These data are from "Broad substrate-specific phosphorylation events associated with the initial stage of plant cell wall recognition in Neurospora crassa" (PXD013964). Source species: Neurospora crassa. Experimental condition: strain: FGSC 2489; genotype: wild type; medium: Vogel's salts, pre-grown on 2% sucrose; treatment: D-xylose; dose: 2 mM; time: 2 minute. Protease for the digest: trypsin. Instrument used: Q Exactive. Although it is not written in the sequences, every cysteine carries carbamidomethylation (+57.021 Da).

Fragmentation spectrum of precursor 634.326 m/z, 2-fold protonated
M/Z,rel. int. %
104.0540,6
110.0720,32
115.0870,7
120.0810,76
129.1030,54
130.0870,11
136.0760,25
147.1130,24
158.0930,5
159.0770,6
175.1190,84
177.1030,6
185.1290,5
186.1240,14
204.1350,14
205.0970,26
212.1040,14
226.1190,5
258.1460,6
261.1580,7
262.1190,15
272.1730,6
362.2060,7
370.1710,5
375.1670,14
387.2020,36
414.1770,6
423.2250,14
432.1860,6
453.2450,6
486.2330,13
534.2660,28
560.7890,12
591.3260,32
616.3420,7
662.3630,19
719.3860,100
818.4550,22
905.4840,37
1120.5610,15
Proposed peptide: FGGTSVGKFPDR
Match confidence: very high, 99%
Modified residues: none; Elemental formula: C57H86N16O17; Calculated mass: 1266.6357 Da; Taxon: Neurospora crassa
Annotated peaks: 120.0810: immonium F, 158.0930: y1-NH3+, 159.0770: int GT, 175.1190: y1+, 177.1030: a2+, 186.1240: int GK, 205.0970: b2+, 262.1190: b3+, 370.1710: y3-NH3+, 387.2020: y3+, 432.1860: b5-H2O+, 453.2450: y8++, 534.2660: y4+, 560.7890: y11++, 662.3630: y5+, 719.3860: y6+, 818.4550: y7+, 905.4840: y8+, 1120.5610: y11+